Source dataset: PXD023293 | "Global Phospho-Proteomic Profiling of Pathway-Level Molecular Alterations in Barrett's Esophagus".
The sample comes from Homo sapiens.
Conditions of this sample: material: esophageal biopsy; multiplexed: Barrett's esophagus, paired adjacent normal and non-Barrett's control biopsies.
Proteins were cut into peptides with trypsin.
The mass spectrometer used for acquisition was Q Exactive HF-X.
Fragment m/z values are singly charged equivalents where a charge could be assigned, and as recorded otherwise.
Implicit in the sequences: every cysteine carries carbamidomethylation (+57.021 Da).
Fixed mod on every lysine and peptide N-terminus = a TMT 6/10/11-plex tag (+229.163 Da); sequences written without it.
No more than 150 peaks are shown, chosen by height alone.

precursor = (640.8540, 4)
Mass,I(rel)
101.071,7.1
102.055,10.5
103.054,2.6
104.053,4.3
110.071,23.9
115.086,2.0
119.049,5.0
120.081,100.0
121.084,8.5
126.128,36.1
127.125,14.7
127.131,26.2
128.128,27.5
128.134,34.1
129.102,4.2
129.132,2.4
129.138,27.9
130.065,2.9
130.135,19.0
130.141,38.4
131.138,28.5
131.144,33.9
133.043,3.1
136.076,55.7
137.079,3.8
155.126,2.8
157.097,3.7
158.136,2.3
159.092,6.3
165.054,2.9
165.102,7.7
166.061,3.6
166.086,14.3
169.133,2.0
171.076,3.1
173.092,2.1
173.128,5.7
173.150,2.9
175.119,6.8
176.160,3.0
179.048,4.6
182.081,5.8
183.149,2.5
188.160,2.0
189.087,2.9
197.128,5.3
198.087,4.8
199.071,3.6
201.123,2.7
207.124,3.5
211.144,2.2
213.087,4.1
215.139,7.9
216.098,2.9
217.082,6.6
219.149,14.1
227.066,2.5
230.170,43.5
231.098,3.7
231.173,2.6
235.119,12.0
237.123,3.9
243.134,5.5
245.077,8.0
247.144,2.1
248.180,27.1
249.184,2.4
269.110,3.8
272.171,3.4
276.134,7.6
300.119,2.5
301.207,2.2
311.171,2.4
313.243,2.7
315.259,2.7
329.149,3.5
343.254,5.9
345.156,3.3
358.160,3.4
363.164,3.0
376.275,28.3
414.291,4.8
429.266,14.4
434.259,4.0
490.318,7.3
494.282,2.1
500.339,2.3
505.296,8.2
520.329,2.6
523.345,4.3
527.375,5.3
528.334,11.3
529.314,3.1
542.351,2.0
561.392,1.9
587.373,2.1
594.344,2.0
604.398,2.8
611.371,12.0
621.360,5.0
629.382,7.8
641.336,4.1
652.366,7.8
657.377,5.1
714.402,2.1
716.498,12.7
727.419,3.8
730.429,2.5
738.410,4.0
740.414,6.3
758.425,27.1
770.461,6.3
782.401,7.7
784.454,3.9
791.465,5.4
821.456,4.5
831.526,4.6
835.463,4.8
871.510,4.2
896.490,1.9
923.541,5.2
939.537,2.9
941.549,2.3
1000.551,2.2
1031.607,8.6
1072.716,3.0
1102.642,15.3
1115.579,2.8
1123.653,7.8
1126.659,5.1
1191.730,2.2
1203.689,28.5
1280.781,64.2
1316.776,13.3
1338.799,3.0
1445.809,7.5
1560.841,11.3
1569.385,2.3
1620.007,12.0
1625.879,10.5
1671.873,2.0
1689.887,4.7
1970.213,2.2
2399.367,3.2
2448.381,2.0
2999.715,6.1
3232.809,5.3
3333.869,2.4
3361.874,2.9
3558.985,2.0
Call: AQVTELEDELTAAEDAKLR
Estimated confidence: 0.99
Other candidates: none found
Elemental formula: C104[13C]8H188N26[15N]2O39; Calculated monoisotopic mass: 2559.3798 Da; Mass error: +2.8 ppm; Cleavages seen: 15 of 18; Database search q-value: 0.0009; Protein: Myosin-14 (MYH14, Q7Z406); Organism: Homo sapiens; Neutral mass: 2559.387 Da; Order taken from the database: A13-E14, A16-L18
Annotation:
175.12,y1
716.50,y4
831.53,y5
1031.61,y7
1102.64,y8
1203.69,y9
1316.78,y10
1445.81,y11
1560.84,y12
1689.89,y13
301.21,b1
429.27,b2
528.33,b3
629.38,b4
758.43,b5
871.51,b6
1000.55,b7
1115.58,b8
714.40,y11-18(2+)
1671.87,y13-18
611.37,b4-18
740.41,b5-18
500.34,a3
730.43,a5
358.16,internal-LED
101.07,Imm-Q
102.06,Imm-E
230.17,intact tag
126.13,tag reporter
127.13,tag reporter
127.13,tag reporter
128.13,tag reporter
128.13,tag reporter
129.13,tag reporter
129.14,tag reporter
130.14,tag reporter
130.14,tag reporter
131.14,tag reporter
131.14,tag reporter
231.17,intact tag M+1